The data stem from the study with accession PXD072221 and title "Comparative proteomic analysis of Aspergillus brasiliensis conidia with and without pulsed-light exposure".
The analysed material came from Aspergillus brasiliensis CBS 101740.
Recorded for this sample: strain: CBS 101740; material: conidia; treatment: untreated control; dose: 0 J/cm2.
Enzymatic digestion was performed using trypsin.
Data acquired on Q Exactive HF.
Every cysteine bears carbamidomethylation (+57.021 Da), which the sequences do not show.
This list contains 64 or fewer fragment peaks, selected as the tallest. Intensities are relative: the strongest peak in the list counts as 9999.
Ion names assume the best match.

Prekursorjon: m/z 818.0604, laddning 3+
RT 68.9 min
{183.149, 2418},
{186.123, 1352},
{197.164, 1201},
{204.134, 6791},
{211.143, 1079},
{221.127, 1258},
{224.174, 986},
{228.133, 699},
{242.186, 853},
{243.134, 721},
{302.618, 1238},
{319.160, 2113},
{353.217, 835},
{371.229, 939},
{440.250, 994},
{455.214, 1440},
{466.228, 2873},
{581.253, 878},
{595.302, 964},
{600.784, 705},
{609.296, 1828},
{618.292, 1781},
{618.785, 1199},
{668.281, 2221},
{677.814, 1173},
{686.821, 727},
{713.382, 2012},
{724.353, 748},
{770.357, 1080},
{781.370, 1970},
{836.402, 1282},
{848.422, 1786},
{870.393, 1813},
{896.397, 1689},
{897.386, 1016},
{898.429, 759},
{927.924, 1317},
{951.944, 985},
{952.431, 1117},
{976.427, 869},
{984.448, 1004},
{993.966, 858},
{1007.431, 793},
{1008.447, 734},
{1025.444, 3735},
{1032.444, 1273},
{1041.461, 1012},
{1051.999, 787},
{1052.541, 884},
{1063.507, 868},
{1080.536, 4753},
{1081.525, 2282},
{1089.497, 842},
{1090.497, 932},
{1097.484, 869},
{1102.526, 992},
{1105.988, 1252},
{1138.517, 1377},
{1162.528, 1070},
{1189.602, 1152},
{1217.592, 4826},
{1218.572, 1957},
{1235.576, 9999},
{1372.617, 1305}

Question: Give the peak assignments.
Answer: 183.149 PI-CO internal | 186.123 y2-H2O | 204.134 y2 | 211.143 PI internal | 224.174 b2-H2O | 228.133 NL internal | 242.186 b2 | 243.134 LE internal | 319.160 y3 | 353.217 b3-H2O | 371.229 b3 | 455.214 PIED internal | 466.228 y4 | 581.253 y5 | 600.784 b10-NH3^2 | 609.296 b10^2 | 618.292 y11^2 | 668.281 y6 | 677.814 y12-H2O^2 | 686.821 y12^2 | 713.382 b6 | 781.370 y7 | 836.402 b14^2 | 870.393 y15^2 | 896.397 y8 | 927.924 y16^2 | 984.448 y17^2 | 993.966 b17^2 | 1007.431 y9-H2O | 1025.444 y9 | 1041.461 y18^2 | 1052.541 a9 | 1063.507 b9-NH3 | 1080.536 b9 | 1097.484 y19-NH3^2 | 1105.988 y19^2 | 1138.517 y10 | 1162.528 y20^2 | 1189.602 a10 | 1217.592 b10 | 1235.576 y11 | 1372.617 y12

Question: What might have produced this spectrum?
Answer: KLENLDYGFHPIEDLSDFDGK
Confidence in the match: 0.99
Also possible: -

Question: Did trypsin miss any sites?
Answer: 1 altogether: after K1.

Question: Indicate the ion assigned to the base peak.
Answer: Assignment for m/z 1235.576: y11, i.e. the last 11 residues (PIEDLSDFDGK), charge 1+.

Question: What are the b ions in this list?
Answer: b2, b3, b6, b9, b10, b14 and b17.

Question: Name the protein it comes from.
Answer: LTD domain-containing protein (ASPBRDRAFT_61553, A0A1L9V2F2), residues 101 to 121.